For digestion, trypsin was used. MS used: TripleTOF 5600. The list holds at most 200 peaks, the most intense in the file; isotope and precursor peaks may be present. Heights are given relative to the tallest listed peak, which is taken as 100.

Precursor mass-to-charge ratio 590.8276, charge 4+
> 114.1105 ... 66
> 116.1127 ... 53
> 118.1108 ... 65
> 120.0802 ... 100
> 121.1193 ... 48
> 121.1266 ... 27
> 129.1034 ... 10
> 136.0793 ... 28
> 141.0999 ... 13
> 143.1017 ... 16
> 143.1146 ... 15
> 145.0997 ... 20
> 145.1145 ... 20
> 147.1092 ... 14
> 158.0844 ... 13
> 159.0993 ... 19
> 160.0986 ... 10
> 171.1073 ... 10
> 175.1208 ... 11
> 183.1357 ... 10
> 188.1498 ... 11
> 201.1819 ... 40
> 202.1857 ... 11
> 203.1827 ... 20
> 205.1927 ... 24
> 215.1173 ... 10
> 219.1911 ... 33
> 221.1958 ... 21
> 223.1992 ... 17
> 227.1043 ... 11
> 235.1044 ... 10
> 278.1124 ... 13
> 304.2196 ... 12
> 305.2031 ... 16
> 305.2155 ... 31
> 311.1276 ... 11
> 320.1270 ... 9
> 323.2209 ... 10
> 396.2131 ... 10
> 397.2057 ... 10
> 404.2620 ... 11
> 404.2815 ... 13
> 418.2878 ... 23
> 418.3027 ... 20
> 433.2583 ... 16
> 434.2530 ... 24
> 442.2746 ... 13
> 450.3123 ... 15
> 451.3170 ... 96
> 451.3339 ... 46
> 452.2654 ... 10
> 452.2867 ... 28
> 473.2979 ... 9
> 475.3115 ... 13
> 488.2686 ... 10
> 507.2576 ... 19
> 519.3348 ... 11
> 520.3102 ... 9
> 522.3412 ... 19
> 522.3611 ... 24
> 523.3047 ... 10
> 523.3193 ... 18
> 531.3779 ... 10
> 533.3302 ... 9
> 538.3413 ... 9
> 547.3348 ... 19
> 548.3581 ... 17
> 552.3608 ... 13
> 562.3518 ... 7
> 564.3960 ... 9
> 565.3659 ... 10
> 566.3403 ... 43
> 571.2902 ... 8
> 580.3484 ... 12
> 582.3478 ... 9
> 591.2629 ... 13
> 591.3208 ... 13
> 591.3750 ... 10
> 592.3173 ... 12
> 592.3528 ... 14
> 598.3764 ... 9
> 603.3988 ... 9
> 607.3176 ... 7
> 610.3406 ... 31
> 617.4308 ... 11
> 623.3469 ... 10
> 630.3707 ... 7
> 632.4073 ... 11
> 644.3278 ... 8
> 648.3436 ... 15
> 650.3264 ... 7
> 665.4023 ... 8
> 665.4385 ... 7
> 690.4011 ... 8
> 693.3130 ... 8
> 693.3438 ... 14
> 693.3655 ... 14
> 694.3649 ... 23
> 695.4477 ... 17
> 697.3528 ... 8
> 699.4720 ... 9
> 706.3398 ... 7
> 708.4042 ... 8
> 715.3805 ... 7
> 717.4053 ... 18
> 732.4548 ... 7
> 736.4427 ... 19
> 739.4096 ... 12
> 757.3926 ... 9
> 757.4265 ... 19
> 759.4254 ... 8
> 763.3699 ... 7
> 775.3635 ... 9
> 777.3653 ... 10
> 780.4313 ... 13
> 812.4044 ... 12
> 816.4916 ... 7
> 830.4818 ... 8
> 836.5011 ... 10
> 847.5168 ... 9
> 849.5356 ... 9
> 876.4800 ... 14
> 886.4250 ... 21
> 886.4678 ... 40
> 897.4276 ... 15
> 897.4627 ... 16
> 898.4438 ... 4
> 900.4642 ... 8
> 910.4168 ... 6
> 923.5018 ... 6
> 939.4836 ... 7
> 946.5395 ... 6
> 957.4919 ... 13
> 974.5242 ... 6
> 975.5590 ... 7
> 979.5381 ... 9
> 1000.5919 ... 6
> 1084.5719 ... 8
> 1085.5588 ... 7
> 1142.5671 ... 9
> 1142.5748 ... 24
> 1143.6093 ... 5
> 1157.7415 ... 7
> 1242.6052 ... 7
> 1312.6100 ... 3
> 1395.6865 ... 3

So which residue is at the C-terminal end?
Lysine (K)

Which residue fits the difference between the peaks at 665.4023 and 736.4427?
The match is alanine (A): gap 71.0404, residue mass 71.0371.

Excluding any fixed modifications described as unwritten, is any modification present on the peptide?
Yes (an iTRAQ 8-plex tag on the N-terminus and an iTRAQ 8-plex tag on K17).

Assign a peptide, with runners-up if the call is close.
[+304.2054]-FASFEAQGALANIAVDK[+304.2054]
Conf.: very high

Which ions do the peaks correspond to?
y1 451.3170 | y2 566.3403 | y3 665.4023 | y4 736.4427 | y5 849.5356 | b1 452.2867 | b2 523.3193 | b3 610.3406 | b4 757.4265 | b5 886.4678 | b6 957.4919 | b7 1085.5588 | b8 1142.5748 | y6-NH3 946.5395 | b4-H2O 739.4096 | b6-H2O 939.4836 | a3 582.3478 | reporter ion 114.1105 | reporter ion 116.1127 | reporter ion 118.1108 | reporter ion 121.1193